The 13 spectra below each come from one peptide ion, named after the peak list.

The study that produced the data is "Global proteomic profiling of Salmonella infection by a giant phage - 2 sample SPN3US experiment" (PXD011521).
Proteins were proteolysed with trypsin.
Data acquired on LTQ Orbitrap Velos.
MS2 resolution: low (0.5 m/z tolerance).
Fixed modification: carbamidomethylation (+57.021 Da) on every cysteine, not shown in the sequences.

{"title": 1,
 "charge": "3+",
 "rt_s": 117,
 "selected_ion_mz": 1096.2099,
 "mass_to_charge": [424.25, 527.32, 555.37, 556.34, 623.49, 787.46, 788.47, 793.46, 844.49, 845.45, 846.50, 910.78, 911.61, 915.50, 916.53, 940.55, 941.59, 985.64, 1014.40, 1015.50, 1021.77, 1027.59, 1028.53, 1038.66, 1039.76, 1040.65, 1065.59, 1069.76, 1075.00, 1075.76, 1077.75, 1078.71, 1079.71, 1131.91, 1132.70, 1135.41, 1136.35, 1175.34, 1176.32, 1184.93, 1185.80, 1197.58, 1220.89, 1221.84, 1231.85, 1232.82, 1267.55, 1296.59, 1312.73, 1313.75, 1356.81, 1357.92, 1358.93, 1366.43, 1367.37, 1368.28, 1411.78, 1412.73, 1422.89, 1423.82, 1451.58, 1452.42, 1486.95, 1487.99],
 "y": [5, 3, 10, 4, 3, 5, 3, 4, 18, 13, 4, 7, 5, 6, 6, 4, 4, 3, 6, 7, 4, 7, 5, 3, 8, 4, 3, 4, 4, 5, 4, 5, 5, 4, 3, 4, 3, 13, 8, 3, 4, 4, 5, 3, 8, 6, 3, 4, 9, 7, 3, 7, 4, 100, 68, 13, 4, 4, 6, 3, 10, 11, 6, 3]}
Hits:
- ELAAGLPTAISLASTDETFADDLQELLHCGK, 0.90
Modified residues: only the fixed ones; Chemical formula: C142H228N36O51S; Mass error: +0.1 ppm; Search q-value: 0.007; Measured neutral mass: 3285.608 Da
Peaks accounted for:
| m/z | ion |
|---|---|
| 424.25 | b5-H2O |
| 555.37 | b6 |
| 556.34 | b6 13C |
| 1175.34 | y21²⁺ |
| 1366.43 | y25²⁺ |
| 1451.58 | y27²⁺ |

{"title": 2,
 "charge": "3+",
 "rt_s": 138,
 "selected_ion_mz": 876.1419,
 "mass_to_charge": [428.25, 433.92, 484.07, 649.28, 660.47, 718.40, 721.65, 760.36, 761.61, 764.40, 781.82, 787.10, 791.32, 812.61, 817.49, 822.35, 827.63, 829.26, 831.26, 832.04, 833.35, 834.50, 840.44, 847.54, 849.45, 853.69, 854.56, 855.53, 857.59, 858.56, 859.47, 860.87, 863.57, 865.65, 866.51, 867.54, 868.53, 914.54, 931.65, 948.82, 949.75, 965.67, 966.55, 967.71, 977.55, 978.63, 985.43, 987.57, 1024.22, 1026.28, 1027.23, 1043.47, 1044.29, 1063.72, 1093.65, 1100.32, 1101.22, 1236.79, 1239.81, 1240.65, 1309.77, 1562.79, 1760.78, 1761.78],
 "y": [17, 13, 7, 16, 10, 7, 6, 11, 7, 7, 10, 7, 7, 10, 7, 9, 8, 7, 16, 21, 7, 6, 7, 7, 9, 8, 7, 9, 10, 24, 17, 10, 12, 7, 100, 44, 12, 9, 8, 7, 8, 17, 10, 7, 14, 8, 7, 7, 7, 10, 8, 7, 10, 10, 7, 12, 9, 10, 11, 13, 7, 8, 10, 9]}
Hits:
- SEATLFSLQDLIDEVVPEVLPAIK, 0.90
Modified residues: none; Chemical formula: C120H196N26O39; Mass error: -4.3 ppm; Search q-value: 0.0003; Measured neutral mass: 2625.404 Da
Peaks accounted for:
| m/z | ion |
|---|---|
| 428.25 | y4 |
| 433.92 | y8²⁺ |
| 649.28 | b6 |
| 718.40 | b7-H2O |
| 781.82 | b14²⁺ |
| 822.35 | b15-H2O²⁺ |
| 831.26 | b15²⁺ or b8-H2O |
| 849.45 | b8 |
| 866.51 | y8 |
| 867.54 | y8 13C |
| 965.67 | y9 |
| 966.55 | y9 13C |
| 977.55 | b9 |
| 978.63 | b9 13C |
| 1043.47 | b19²⁺ |
| 1100.32 | b20²⁺ |
| 1240.65 | b23²⁺ |
| 1562.79 | b14 |
| 1760.78 | b16 |
| 1761.78 | b16 13C |

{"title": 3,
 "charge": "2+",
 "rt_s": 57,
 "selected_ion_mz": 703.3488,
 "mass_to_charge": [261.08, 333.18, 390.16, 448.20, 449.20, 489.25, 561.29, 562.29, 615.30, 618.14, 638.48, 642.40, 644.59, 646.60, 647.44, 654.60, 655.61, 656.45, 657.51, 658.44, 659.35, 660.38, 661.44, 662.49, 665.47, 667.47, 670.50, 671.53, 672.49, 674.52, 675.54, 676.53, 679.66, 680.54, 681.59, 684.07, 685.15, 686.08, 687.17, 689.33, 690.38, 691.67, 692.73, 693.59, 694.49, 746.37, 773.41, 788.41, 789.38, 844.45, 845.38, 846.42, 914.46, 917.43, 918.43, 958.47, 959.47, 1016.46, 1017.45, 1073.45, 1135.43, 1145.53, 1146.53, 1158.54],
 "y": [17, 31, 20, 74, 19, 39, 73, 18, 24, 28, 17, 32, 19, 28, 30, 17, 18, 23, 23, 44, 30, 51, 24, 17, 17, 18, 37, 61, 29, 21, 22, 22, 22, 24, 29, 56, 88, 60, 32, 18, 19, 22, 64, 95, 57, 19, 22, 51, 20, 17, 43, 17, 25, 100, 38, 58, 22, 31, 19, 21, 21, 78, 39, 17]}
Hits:
- LM[+15.9949]EVEQVLDSAR, 0.99
Modified residues: oxidation on M2; Chemical formula: C58H100N16O22S; Mass error: -6.3 ppm; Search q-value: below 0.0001; Measured neutral mass: 1404.683 Da
Peaks accounted for:
| m/z | ion |
|---|---|
| 261.08 | b2 |
| 333.18 | y3 |
| 390.16 | b3 |
| 448.20 | y4 |
| 449.20 | y4 13C |
| 489.25 | b4 |
| 561.29 | y5 |
| 562.29 | y5 13C |
| 618.14 | b5 |
| 660.38 | y6 |
| 661.44 | y6 13C |
| 746.37 | b6 |
| 788.41 | y7 |
| 789.38 | y7 13C |
| 845.38 | b7 |
| 846.42 | b7 13C |
| 917.43 | y8 |
| 918.43 | y8 13C |
| 958.47 | b8 |
| 959.47 | b8 13C |
| 1016.46 | y9 |
| 1017.45 | y9 13C |
| 1073.45 | b9 |
| 1145.53 | y10 |
| 1146.53 | y10 13C |

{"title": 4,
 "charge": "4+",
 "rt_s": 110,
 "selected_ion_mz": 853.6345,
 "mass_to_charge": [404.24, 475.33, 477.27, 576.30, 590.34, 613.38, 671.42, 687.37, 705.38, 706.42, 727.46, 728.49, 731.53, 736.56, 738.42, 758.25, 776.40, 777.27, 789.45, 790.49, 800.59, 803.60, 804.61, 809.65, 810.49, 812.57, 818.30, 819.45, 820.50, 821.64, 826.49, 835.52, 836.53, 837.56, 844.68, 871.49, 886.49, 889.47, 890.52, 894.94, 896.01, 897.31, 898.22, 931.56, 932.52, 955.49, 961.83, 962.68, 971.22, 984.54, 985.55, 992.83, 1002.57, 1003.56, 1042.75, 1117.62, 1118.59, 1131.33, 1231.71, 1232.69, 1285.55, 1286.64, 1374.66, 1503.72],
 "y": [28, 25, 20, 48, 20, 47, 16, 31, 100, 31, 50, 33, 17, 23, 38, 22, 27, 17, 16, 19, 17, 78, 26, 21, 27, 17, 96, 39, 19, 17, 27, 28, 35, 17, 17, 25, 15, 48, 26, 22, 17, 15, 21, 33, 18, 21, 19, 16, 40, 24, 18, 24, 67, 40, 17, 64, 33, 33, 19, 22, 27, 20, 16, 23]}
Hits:
- NDLSYAGNFLNMMFSTPCETYEVNPVLER, 0.90
Modified residues: only the fixed ones; Chemical formula: C149H223N37O49S3; Mass error: -4.9 ppm; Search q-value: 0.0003; Measured neutral mass: 3410.509 Da
Peaks accounted for:
| m/z | ion |
|---|---|
| 613.38 | y5 |
| 727.46 | y6 |
| 803.60 | y13²⁺ |
| 818.30 | b8-NH3 |
| 819.45 | b8-NH3 13C |
| 826.49 | y7 |
| 835.52 | b8 |
| 894.94 | b16-H2O²⁺ |
| 897.31 | y15²⁺ |
| 955.49 | y8 |
| 971.22 | y16²⁺ |
| 1118.59 | y9 |
| 1374.66 | y23²⁺ |

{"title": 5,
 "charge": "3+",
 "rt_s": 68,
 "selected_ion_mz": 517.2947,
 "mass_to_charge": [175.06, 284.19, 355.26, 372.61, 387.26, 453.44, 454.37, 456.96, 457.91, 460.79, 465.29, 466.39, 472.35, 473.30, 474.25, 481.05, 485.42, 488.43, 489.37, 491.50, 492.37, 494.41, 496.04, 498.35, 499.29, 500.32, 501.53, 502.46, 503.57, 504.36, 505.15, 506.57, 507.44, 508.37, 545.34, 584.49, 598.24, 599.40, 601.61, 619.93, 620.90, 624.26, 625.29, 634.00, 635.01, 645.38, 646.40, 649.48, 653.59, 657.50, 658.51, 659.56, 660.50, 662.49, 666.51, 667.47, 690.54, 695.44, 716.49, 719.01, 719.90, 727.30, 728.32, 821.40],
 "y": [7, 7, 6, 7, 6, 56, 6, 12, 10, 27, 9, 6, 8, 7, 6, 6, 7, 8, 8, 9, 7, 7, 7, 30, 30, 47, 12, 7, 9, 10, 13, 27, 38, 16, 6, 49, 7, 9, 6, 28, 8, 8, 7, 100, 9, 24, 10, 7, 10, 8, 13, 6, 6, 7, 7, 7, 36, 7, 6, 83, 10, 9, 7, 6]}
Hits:
- LGIVM[+15.9949]DPIAHINIK, 0.98
Modified residues: oxidation on M5; Chemical formula: C70H120N18O19S; Mass error: -4.8 ppm; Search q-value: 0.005; Measured neutral mass: 1548.862 Da
Peaks accounted for:
| m/z | ion |
|---|---|
| 284.19 | b3 |
| 453.44 | y8²⁺ |
| 460.79 | y12³⁺ |
| 584.49 | y10²⁺ |
| 624.26 | y5 |
| 634.00 | y11²⁺ |
| 645.38 | b6 |
| 646.40 | b6 13C |
| 690.54 | y12²⁺ |
| 695.44 | y6 |
| 719.01 | y13²⁺ |

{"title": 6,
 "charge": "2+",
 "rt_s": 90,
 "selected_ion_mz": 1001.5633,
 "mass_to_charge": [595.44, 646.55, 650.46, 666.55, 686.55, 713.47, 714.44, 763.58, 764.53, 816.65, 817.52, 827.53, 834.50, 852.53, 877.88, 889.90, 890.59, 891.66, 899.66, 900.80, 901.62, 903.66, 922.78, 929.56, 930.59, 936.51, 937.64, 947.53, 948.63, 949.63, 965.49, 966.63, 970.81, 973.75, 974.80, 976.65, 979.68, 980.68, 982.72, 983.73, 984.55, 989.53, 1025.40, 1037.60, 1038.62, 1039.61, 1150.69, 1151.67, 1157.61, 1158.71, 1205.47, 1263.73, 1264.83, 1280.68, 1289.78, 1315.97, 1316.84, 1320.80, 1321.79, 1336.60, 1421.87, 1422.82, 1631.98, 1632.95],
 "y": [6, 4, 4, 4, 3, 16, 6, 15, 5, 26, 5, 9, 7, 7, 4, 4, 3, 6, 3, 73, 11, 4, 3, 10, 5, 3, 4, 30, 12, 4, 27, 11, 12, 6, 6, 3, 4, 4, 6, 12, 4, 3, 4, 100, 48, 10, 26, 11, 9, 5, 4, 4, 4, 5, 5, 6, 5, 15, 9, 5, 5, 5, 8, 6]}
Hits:
- TTPAPLTGLLPLNPEQLAR, 0.99
Modified residues: none; Chemical formula: C90H152N24O27; Mass error: -6.9 ppm; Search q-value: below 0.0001; Measured neutral mass: 2001.112 Da
Peaks accounted for:
| m/z | ion |
|---|---|
| 713.47 | y6 |
| 714.44 | y6 13C |
| 816.65 | y15²⁺ |
| 827.53 | y7 |
| 834.50 | b9-H2O |
| 852.53 | b9 |
| 900.80 | y17²⁺ |
| 937.64 | a10 |
| 947.53 | b10-H2O |
| 948.63 | b10-H2O 13C |
| 965.49 | b10 |
| 966.63 | b10 13C |
| 1037.60 | y9 |
| 1038.62 | y9 13C |
| 1150.69 | y10 |
| 1151.67 | y10 13C |
| 1263.73 | y11 |
| 1264.83 | y11 13C |
| 1289.78 | b13 |
| 1320.80 | y12 |
| 1321.79 | y12 13C |
| 1421.87 | y13 |
| 1422.82 | y13 13C |
| 1631.98 | y15 |
| 1632.95 | y15 13C |

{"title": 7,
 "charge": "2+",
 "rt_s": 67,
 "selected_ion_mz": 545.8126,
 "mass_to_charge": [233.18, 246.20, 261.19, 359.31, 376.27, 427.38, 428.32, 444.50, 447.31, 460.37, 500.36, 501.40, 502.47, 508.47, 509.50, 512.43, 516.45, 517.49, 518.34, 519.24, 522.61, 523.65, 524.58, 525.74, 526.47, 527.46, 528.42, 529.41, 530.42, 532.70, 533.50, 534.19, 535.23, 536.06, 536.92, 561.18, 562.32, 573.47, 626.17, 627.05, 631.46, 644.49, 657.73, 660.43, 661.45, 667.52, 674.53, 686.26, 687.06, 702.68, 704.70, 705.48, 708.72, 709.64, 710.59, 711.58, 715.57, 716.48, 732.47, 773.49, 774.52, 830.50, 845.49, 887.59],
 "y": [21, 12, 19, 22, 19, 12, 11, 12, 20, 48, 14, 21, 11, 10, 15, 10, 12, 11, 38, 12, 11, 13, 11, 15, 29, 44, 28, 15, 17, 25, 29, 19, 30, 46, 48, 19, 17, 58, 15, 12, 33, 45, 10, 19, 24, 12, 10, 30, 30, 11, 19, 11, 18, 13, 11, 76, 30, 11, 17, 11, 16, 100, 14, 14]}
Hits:
- FLDAALTLAR, 0.99
Modified residues: none; Chemical formula: C50H83N13O14; Mass error: -7.0 ppm; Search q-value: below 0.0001; Measured neutral mass: 1089.611 Da
Peaks accounted for:
| m/z | ion |
|---|---|
| 233.18 | a2 |
| 246.20 | y2 |
| 261.19 | b2 |
| 359.31 | y3 |
| 376.27 | b3 |
| 447.31 | b4 |
| 460.37 | y4 |
| 500.36 | b5-H2O |
| 518.34 | b5 |
| 519.24 | b5 13C |
| 536.92 | p-H2O²⁺ |
| 573.47 | y5 |
| 631.46 | b6 |
| 644.49 | y6 |
| 715.57 | y7 |
| 716.48 | y7 13C |
| 732.47 | b7 |
| 830.50 | y8 |
| 845.49 | b8 |

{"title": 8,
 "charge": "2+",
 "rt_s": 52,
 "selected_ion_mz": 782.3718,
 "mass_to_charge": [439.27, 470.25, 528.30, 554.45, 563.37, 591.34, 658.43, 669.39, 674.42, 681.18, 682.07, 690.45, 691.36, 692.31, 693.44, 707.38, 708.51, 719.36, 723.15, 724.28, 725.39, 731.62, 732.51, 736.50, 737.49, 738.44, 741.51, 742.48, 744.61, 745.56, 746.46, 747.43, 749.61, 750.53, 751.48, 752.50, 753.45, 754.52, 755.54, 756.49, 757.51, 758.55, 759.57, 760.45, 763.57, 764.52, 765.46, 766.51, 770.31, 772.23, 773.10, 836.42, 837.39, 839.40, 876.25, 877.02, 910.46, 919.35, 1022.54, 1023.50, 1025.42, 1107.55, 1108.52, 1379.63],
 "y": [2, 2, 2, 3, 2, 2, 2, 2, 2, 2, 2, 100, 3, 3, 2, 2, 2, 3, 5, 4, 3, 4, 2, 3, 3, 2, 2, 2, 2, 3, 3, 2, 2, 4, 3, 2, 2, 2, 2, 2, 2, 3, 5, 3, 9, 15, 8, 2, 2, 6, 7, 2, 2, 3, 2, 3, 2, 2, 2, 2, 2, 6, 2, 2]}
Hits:
- AIPEQDAFEAM[+15.9949]VAR, 0.99
Modified residues: oxidation on M11; Chemical formula: C67H106N18O23S; Mass error: -6.9 ppm; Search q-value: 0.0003; Measured neutral mass: 1562.729 Da
Peaks accounted for:
| m/z | ion |
|---|---|
| 563.37 | y5 |
| 674.42 | y6-H2O |
| 690.45 | y12²⁺ |
| 692.31 | y6 |
| 693.44 | y6 13C |
| 839.40 | y7 |

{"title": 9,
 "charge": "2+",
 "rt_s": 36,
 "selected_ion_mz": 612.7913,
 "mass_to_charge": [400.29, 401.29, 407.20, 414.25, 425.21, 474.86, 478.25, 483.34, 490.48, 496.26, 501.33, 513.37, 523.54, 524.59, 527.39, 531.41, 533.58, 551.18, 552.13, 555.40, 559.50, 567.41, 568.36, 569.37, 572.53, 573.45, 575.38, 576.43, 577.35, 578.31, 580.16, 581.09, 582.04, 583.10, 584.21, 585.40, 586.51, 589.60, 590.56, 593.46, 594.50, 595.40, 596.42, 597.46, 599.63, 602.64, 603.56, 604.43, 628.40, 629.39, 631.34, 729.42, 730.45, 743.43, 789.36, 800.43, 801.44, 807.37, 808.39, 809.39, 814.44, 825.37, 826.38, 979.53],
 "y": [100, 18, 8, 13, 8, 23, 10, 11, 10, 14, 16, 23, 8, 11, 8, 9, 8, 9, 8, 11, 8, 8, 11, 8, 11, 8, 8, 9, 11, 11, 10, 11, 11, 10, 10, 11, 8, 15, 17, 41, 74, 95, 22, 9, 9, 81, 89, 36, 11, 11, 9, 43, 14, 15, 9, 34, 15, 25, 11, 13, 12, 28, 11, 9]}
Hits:
- TGSYSDTIPAGR, 0.90
Modified residues: none; Chemical formula: C51H81N15O20; Mass error: -8.3 ppm; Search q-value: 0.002; Measured neutral mass: 1223.568 Da
Peaks accounted for:
| m/z | ion |
|---|---|
| 400.29 | y4 |
| 401.29 | y4 13C |
| 478.25 | b5-H2O |
| 490.48 | y9²⁺ |
| 496.26 | b5 |
| 513.37 | y5 |
| 603.56 | p-H2O²⁺ |
| 729.42 | y7 |
| 730.45 | y7 13C |
| 807.37 | b8-H2O |
| 808.39 | b8-H2O 13C |
| 825.37 | b8 |
| 826.38 | b8 13C |
| 979.53 | y9 |

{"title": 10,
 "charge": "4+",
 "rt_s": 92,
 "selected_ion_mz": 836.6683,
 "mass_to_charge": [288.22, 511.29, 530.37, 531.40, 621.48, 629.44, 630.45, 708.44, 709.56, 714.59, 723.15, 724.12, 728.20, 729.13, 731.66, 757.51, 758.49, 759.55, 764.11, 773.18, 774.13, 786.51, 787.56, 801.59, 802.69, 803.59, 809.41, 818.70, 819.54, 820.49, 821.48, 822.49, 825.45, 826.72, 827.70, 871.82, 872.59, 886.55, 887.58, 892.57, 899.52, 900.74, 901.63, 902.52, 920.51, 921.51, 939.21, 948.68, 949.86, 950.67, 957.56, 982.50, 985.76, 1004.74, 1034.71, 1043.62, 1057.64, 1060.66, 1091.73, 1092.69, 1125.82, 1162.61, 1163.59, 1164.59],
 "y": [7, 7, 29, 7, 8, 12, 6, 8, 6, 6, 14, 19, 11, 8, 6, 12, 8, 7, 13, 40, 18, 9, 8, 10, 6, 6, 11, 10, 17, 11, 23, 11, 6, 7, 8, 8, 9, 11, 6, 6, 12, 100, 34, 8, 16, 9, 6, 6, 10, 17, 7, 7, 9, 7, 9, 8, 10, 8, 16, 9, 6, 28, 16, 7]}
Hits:
- FTQPFSLVNQPDAVGAPINAGDFAEQVNQIR, 0.99
Modified residues: none; Chemical formula: C149H227N41O47; Mass error: -5.7 ppm; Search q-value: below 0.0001; Measured neutral mass: 3342.644 Da
Peaks accounted for:
| m/z | ion |
|---|---|
| 288.22 | y2 |
| 530.37 | y4 |
| 531.40 | y4 13C |
| 621.48 | b5 |
| 629.44 | y5 |
| 630.45 | y5 13C |
| 708.44 | b6 |
| 731.66 | y13²⁺ |
| 757.51 | y6 |
| 773.18 | b14²⁺ |
| 801.59 | b15²⁺ |
| 821.48 | b7 |
| 822.49 | b7 13C |
| 886.55 | y7 |
| 887.58 | y7 13C |
| 892.57 | a8 |
| 900.74 | y17²⁺ |
| 920.51 | b8 |
| 921.51 | b8 13C |
| 957.56 | y8 |
| 985.76 | y19²⁺ |
| 1091.73 | y21²⁺ |
| 1162.61 | b10 |
| 1163.59 | b10 13C |

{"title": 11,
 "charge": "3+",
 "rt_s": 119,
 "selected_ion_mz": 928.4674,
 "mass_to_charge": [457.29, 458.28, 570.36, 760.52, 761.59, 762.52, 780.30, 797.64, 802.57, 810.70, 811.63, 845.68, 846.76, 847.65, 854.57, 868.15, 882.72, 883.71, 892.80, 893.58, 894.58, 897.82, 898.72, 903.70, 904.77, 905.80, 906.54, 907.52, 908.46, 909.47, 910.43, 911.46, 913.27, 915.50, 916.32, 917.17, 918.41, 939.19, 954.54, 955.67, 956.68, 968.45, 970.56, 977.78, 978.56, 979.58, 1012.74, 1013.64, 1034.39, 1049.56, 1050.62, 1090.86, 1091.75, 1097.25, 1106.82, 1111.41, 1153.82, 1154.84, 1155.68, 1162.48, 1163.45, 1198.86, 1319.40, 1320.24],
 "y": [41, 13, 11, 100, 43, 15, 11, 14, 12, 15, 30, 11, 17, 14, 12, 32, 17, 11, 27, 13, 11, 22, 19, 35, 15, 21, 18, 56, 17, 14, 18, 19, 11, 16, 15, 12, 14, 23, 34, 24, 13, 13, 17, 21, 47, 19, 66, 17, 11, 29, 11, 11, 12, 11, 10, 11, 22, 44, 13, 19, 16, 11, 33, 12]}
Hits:
- EVDWTQLDHVIDAVIAAM[+15.9949]PQFAGIK, 0.90
Modified residues: oxidation on M18; Chemical formula: C126H195N31O38S; Mass error: -7.0 ppm; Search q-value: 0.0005; Measured neutral mass: 2782.380 Da
Peaks accounted for:
| m/z | ion |
|---|---|
| 760.52 | y7 |
| 761.59 | y7 13C |
| 802.57 | b14-H2O²⁺ |
| 811.63 | b14²⁺ |
| 868.15 | b15²⁺ |
| 903.70 | b16²⁺ |
| 907.52 | y8 |
| 908.46 | y8 13C |
| 939.19 | b17²⁺ |
| 978.56 | y9 |
| 979.58 | y9 13C |
| 1012.74 | b18²⁺ |
| 1049.56 | y10 |
| 1050.62 | y10 13C |
| 1198.86 | b21²⁺ |
| 1319.40 | b24²⁺ |

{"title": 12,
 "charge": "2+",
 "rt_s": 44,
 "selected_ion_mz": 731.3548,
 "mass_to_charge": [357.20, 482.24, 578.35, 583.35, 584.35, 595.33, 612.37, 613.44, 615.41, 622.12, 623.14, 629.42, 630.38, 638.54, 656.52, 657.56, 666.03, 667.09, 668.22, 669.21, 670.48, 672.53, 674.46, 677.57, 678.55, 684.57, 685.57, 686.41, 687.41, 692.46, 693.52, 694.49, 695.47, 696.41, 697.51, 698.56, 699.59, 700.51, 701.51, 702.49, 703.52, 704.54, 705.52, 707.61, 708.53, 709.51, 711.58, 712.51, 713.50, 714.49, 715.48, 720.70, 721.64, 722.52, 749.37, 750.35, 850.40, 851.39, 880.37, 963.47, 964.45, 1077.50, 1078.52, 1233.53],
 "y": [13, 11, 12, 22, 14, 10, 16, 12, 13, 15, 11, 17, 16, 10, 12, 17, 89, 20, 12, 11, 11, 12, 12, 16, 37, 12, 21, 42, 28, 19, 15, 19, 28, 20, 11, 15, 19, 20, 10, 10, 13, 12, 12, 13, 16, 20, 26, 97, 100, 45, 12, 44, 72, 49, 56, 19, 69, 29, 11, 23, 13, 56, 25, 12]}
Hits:
- MPGVNLTGNSASGTR, 0.99
Modified residues: none; Chemical formula: C58H100N20O22S; Mass error: -6.2 ppm; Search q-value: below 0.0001; Measured neutral mass: 1460.695 Da
Peaks accounted for:
| m/z | ion |
|---|---|
| 357.20 | a4 |
| 482.24 | b5-NH3 |
| 578.35 | y6 |
| 595.33 | b6-NH3 |
| 612.37 | b6 |
| 666.03 | y14²⁺ |
| 692.46 | y7 |
| 713.50 | b7 |
| 714.49 | b7 13C |
| 749.37 | y8 |
| 750.35 | y8 13C |
| 850.40 | y9 |
| 851.39 | y9 13C |
| 963.47 | y10 |
| 964.45 | y10 13C |
| 1077.50 | y11 |
| 1078.52 | y11 13C |
| 1233.53 | y13 |

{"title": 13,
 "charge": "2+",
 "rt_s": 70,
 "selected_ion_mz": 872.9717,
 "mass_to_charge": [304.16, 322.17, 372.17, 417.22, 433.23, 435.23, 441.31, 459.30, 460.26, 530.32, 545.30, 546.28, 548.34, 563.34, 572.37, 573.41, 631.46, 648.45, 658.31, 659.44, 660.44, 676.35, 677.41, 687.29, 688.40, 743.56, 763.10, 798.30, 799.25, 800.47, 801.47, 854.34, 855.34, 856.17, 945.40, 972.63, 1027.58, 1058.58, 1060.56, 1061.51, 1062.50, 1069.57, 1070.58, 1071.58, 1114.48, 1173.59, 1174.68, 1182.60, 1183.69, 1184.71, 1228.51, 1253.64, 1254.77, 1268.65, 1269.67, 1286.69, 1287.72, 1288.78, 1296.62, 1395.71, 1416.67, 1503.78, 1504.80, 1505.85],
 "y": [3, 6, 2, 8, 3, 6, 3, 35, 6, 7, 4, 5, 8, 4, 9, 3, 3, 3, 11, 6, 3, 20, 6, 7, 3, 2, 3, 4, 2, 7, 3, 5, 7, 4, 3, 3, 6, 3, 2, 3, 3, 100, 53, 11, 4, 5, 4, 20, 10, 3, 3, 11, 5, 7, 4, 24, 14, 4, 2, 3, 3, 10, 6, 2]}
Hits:
- LQSYALPTALDIPTNK, 0.99
Modified residues: none; Chemical formula: C79H129N19O25; Mass error: -6.8 ppm; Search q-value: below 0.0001; Measured neutral mass: 1743.929 Da
Peaks accounted for:
| m/z | ion |
|---|---|
| 441.31 | y4-H2O |
| 459.30 | y4 |
| 460.26 | y4 13C |
| 545.30 | b5-H2O |
| 546.28 | b5-NH3 |
| 563.34 | b5 |
| 572.37 | y5 |
| 573.41 | y5 13C |
| 648.45 | a6 |
| 658.31 | b6-H2O |
| 676.35 | b6 |
| 677.41 | b6 13C |
| 687.29 | y6 |
| 688.40 | y6 13C |
| 800.47 | y7 |
| 801.47 | y7 13C |
| 945.40 | b9 |
| 972.63 | y9 |
| 1058.58 | b10 |
| 1069.57 | y10 |
| 1070.58 | y10 13C |
| 1173.59 | b11 |
| 1174.68 | b11 13C |
| 1182.60 | y11 |
| 1183.69 | y11 13C |
| 1253.64 | y12 |
| 1254.77 | y12 13C |
| 1268.65 | b12-H2O |
| 1286.69 | b12 |
| 1287.72 | b12 13C |
| 1416.67 | y13 |
| 1503.78 | y14 |
| 1504.80 | y14 13C |